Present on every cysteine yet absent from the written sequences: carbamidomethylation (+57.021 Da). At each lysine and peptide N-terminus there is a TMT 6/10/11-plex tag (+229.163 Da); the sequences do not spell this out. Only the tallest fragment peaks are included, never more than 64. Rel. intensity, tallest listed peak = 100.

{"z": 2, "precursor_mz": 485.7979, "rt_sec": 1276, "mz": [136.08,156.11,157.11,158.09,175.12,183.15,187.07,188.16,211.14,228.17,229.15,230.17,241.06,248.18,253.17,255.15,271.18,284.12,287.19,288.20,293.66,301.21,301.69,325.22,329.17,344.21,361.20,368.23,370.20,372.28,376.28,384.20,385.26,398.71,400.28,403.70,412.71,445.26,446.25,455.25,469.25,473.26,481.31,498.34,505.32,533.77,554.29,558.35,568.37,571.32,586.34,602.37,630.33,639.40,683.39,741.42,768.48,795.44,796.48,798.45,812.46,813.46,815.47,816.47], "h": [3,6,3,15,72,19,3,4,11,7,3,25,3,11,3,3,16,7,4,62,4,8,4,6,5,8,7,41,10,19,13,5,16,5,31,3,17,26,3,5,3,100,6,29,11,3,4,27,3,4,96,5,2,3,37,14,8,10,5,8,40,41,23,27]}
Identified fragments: 175.12 y1+ +R | 288.20 y2+ +L | 385.26 y3+ +P | 498.34 y4+ +L | 287.19 b1+ +G | 344.21 b2+ +G | 473.26 b3+ +E | 586.34 b4+ +L | 683.39 b5+ +P | 796.48 b6+ +L | 157.11 y1-H2O+ | 158.09 y1-NH3+ | 271.18 y2-NH3+ | 368.23 y3-NH3+ | 481.31 y4-NH3+ | 445.26 a3+ | 558.35 a4+ | 768.48 a6+ | 183.15 internal LP-CO | 187.07 internal GE | 211.14 internal LP | 230.17 tag ion
Shortlist:
#1 GGELPLR (almost certain)
Modified residues: only the fixed ones; Elemental formula: C40[13C]4H76N11[15N]O12; Monoisotopic mass: 969.5810 Da; Cleavages seen: 6 of 6; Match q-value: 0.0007; Source protein: Type-1 angiotensin II receptor-associated protein (Agtrap, Q642A2); Location: 114-120; Residues the ladder does not order: none

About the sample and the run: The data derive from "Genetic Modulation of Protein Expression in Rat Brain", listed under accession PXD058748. This sample is of Rattus norvegicus origin. Conditions of this sample: material: whole brain. Cleaved with trypsin. MS/MS on Orbitrap Fusion, fragmentation by HCD.